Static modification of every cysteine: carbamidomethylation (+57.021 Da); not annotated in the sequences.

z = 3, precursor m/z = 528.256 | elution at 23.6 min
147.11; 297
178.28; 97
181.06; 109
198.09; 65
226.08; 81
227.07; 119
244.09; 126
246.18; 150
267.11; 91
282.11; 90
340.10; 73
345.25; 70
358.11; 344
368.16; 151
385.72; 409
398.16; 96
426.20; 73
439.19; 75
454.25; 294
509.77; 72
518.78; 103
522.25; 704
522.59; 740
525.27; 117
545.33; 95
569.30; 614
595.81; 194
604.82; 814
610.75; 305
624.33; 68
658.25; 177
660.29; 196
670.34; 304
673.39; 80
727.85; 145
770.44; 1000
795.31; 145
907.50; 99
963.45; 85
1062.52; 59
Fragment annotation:
* 147.11 = y(1)
* 246.18 = y(2)
* 345.25 = y(3)
* 545.33 = y(5)
* 673.39 = y(6)
* 770.44 = y(7)
* 385.72 = y(7) 2+
* 907.50 = y(8)
* 454.25 = y(8) 2+
* 518.78 = y(9) 2+
* 569.30 = y(10) 2+
* 604.82 = y(11) 2+
* 670.34 = y(12) 2+
* 727.85 = y(13) 2+
* 244.09 = b(2)
* 509.77 = y(9)-H2O 2+
* 595.81 = y(11)-H2O 2+
* 226.08 = b(2)-H2O
* 227.07 = b(2)-NH3
* 358.11 = b(3)-NH3
* 658.25 = b(6)-H2O
* 795.31 = b(7)-H2O
* 398.16 = b(7)-H2O 2+
* 610.75 = b(11)-H2O 2+
* 660.29 = b(12)-H2O 2+
* 522.25 = precursor-H2O 3+
* 267.11 = int. EH
* 368.16 = int. TEH
* 426.20 = int. PQAE
* 439.19 = int. ATEH
* 525.27 = int. PQAEV
* 624.33 = int. PQAEVV
* 522.59 = precursor-H2O 3+ isotope
Call: QDMATEHPQAEVVK
Estimated probability: 0.99
Could also be: none
Modifications: none | Formula: C66H107N19O24S | Share of listed intensity explained: 94% | Bonds covered: 12 of 13 | Species: Homo sapiens | Precursor neutral mass: 1581.746 Da

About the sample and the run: Species listed for the study: Homo sapiens and Mus musculus. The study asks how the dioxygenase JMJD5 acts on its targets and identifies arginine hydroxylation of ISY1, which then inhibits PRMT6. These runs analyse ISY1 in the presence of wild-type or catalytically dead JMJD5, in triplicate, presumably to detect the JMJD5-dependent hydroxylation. Sample conditions: genotype: JMJD5 wild type. Digested with trypsin. Spectra were acquired by HCD fragmentation; the instrument was Orbitrap Fusion Lumos.